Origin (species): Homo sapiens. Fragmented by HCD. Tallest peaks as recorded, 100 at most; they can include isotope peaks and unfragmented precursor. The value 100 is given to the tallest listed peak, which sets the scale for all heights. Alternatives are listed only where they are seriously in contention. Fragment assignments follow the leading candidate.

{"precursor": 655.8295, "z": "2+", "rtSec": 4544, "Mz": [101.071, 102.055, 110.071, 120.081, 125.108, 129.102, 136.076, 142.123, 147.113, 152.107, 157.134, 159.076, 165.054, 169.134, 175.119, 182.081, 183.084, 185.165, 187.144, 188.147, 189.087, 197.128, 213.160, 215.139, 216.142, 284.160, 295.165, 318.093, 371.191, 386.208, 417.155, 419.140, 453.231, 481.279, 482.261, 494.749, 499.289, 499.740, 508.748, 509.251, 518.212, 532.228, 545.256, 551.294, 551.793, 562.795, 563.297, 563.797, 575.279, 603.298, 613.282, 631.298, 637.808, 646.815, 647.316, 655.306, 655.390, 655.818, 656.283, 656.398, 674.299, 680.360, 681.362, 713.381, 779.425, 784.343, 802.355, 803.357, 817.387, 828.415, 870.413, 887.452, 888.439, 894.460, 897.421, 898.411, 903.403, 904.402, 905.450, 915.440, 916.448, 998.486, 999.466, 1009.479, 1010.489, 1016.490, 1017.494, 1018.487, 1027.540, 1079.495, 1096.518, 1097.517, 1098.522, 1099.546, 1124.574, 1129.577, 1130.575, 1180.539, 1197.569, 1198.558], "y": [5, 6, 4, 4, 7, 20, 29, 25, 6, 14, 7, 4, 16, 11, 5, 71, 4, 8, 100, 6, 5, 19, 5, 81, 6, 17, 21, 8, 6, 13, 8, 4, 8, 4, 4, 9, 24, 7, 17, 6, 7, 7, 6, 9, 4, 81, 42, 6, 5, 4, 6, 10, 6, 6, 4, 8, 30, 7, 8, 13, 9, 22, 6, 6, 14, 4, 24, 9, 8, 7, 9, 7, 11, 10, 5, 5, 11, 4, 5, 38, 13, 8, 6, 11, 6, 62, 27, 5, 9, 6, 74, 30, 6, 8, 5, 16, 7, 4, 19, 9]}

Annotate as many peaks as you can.
182.081 y1 +Y, 295.165 y2 +I, 680.360 y5 +KEQ, 779.425 y6 +V, 894.460 y7 +D, 1009.479 y8 +D, 1096.518 y9 +S, 1197.569 y10 +T, 215.139 b2 +LT, 532.228 b5 +SDD, 631.298 b6 +V, 888.439 b8 +KE, 1016.490 b9 +Q, 508.748 b9^2, 1129.577 b10 +I, 1079.495 y9-NH3, 1180.539 y10-NH3, 197.128 b2-H2O, 284.160 b3-H2O, 613.282 b6-H2O, 371.191 b7-H2O^2, 870.413 b8-H2O, 998.486 b9-H2O, 999.466 b9-NH3, 499.740 b9-H2O^2, 187.144 a2, 603.298 a6, 646.815 precursor-H2O^2, 189.087 TS internal, 318.093 SDD internal, 419.140 TSDD internal, 499.289 KEQI internal, 101.071 immonium Q, 102.055 immonium E, 136.076 immonium Y, 183.084 y1+i, 188.147 a2+i, 216.142 b2+i, 509.251 b9^2+i, 647.316 precursor-H2O^2+i, 681.362 y5+i, 1010.489 y8+i, 1017.494 b9+i, 1097.517 y9+i, 1098.522 y9+2i, 1130.575 b10+i

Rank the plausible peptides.
LTSDDVKEQIY
Probability: 99%
Other contenders: n/a

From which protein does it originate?
Small ribosomal subunit protein uS15 (RPS13, P62277), residues 28 to 38.

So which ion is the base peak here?
That peak, m/z 187.144, is a2: the first 2 residues (LT), charge 1+, minus CO.

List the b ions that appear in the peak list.
b2, b5, b6, b8, b9 and b10.